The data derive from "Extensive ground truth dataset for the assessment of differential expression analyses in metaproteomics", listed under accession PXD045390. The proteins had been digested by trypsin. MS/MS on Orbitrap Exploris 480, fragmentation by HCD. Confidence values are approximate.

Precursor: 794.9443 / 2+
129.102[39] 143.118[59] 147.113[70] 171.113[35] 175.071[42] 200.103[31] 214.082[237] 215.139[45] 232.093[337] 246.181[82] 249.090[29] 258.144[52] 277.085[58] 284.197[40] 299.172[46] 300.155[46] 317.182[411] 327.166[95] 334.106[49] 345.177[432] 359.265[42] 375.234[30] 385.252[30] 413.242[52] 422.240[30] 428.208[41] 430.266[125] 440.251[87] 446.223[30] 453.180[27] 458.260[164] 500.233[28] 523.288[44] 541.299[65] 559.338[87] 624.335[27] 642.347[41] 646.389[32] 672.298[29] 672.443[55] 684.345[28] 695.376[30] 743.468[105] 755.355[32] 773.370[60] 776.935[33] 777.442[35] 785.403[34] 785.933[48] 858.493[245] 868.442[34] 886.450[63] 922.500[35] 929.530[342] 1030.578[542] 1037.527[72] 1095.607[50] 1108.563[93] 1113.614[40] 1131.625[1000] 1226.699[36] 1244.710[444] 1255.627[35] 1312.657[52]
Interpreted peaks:
147.113  y1 +K
246.181  y2 +V
359.265  y3 +I
743.468  y7
858.493  y8 +D
929.530  y9 +A
1030.578  y10 +T
1131.625  y11 +T
1244.710  y12 +L
175.071  b2 +SS
232.093  b3 +G
345.177  b4 +L
458.260  b5 +L
129.102  y1-H2O
1113.614  y11-H2O
1226.699  y12-H2O
214.082  b3-H2O
327.166  b4-H2O
440.251  b5-H2O
541.299  b6-H2O
642.347  b7-H2O
317.182  a4
430.266  a5
785.933  parent-H2O++
143.118  int(GL-CO)
171.113  int(GL)
215.139  int(LT)
258.144  int(SGL)
284.197  int(GLL)
300.155  int(DAL)
413.242  int(EAIV)
Candidate: SSGLLTTADALEAIVK (0.99)
Modifications: none
Molecular formula: C69H121N17O25
Monoisotopic mass: 1587.8720 Da
Precursor mass error: +1.3 ppm
Share of listed intensity explained: 80%
Bond coverage: 11 of 15
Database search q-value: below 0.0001
Observed mass: 1587.874 Da
Residues whose order the peaks leave open: A10-A13
Probable co-eluting peptide: M(ox)EGFADEFSAILSR, charge 2, m/z 794.87; its peaks: b2 277.085, b3 334.106, y3 375.234, y6 646.389, y8 922.500, y9 1037.527, y10 1108.563, y11 1255.627, y12 1312.657